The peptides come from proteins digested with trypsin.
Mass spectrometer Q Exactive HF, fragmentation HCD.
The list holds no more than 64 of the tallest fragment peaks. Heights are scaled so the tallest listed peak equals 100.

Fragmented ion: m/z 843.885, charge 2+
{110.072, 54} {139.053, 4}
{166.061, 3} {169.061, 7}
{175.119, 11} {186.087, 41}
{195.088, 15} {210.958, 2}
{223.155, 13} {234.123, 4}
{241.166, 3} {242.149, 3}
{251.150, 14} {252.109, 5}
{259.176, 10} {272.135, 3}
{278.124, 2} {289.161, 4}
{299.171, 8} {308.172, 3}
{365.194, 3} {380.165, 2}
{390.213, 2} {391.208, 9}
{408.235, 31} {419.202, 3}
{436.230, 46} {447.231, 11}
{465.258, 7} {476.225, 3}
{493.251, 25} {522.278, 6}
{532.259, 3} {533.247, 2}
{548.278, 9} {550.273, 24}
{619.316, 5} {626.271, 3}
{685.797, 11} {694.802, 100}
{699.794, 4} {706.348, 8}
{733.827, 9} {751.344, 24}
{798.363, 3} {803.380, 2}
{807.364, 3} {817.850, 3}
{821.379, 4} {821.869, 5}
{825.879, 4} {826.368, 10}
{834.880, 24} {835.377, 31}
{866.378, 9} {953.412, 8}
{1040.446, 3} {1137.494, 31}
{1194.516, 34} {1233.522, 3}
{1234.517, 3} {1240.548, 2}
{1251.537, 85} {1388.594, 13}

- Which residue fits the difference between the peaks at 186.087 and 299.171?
  The distance between the peaks is 113.084, which fits the residue mass of leucine or isoleucine (L/I), 113.084.

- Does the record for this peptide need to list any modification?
  Yes. Modification(s): carbamidomethylation on C10.

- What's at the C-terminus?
  R, that is, arginine.

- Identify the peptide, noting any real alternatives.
  GQLHGGPSSC(+57.02)SATGTNR
Confidence: very high, 99%
Alternative assignments: nothing close

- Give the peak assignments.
  110.072 immonium H
169.061 b2-NH3
175.119 y1
186.087 b2
195.088 internal-HG
223.155 internal-LH-CO
242.149 internal-QL
251.150 internal-LH
252.109 internal-HGG
272.135 y2-NH3
289.161 y2
299.171 b3
308.172 internal-LHG
365.194 internal-LHGG
390.213 y3
408.235 a4
419.202 b4-NH3
436.230 b4
447.231 y4
465.258 a5
476.225 b5-NH3
493.251 b5
522.278 a6
532.259 b6-H2O
533.247 b6-NH3
548.278 y5
550.273 b6
619.316 y6
626.271 y13++
685.797 y14-H2O++
694.802 y14++
706.348 y7
751.344 y15++
803.380 b9-H2O
834.880 precursor-H2O++
835.377 precursor-NH3++
866.378 y8
953.412 y9
1040.446 y10
1137.494 y11
1194.516 y12
1233.522 y13-H2O
1234.517 y13-NH3
1240.548 b13
1251.537 y13
1388.594 y14

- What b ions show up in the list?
  b2, b3, b4, b5, b6 and b13.